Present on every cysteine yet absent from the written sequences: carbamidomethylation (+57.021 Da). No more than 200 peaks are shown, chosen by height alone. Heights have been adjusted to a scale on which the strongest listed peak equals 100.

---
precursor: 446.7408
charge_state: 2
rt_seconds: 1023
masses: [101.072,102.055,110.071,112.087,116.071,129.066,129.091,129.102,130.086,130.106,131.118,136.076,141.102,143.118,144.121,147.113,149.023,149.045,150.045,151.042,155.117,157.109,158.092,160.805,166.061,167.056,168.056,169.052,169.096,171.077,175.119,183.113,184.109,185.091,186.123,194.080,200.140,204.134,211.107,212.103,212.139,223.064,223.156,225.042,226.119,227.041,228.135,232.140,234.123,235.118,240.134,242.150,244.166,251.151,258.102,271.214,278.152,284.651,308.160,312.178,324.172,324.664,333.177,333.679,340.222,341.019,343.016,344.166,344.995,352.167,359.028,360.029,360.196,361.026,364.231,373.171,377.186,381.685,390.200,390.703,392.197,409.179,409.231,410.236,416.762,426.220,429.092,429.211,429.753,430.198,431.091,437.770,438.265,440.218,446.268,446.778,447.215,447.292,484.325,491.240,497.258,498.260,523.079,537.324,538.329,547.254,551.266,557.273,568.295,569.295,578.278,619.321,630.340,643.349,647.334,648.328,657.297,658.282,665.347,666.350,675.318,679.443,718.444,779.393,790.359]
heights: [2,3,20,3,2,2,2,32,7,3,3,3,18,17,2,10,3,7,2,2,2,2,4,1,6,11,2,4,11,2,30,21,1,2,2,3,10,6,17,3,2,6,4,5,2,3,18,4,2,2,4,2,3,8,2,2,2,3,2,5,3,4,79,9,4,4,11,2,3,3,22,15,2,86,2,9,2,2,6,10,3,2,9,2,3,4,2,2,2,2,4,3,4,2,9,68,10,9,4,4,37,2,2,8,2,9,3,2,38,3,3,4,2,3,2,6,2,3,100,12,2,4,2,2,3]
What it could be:
#1 LNPAANHR (prob. 0.99)
PTMs: none; Chemical formula: C37H61N15O11; Calculated monoisotopic mass: 891.4675 Da; Share of listed intensity explained: 44%; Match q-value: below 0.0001; Neutral mass: 891.467 Da
Fragment matches: imm(H) (110.071), imm(R-NH3) (112.087), internal PA-CO (141.102), y1-H2O (157.109), y1-NH3 (158.092), internal PA (169.096), y1 (175.119), internal NP-CO (184.109), a2 (200.140), b2-NH3 (211.107), internal NP (212.103), b2 (228.135), internal PAA (240.134), y5 2+ (284.651), b3-NH3 (308.160), y2 (312.178), y6-NH3 2+ (324.664), y6 2+ (333.177), y6 2+ isotope (333.679), y7-NH3 2+ (381.685), y7 2+ (390.200), y3 (426.220), internal PAANH (491.240), y4 (497.258), y4 isotope (498.260), y5-NH3 (551.266), y5 (568.295), y5 isotope (569.295), y6-NH3 (648.328), y6 (665.347), y6 isotope (666.350), y7 (779.393)

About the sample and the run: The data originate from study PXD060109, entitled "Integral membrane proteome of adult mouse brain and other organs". The sample was taken from Mus musculus. Experimental condition: genotype: wild type; material: forebrain; extract: integral membrane fraction (carbonate-extracted); time: adult. The digest was prepared with trypsin.